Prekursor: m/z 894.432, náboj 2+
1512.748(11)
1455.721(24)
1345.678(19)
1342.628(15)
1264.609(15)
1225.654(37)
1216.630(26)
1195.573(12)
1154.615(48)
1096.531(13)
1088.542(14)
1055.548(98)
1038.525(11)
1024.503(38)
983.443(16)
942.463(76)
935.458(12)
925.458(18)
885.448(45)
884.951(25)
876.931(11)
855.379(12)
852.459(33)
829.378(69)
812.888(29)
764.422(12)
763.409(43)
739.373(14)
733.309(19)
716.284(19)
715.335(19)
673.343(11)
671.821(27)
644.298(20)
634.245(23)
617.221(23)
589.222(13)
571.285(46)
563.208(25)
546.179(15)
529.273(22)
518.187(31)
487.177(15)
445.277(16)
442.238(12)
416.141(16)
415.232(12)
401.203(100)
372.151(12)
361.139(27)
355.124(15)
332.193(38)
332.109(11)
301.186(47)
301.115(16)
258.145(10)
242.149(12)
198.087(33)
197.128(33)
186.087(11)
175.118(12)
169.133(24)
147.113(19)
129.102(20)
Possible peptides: none found

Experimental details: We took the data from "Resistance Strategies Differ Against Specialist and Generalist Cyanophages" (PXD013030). Proteins extracted in 2% SDC with sonication, reduced, alkylated and digested twice with trypsin, desalted on C18 tips; label-free reverse-phase nanoLC (180 min gradient) on a Q Exactive Plus, positive mode, top-10 HCD. Recorded for this sample: organism: Synechococcus; treatment: cyanophage infection. The digestion used trypsin. How were the ions fragmented? By HCD.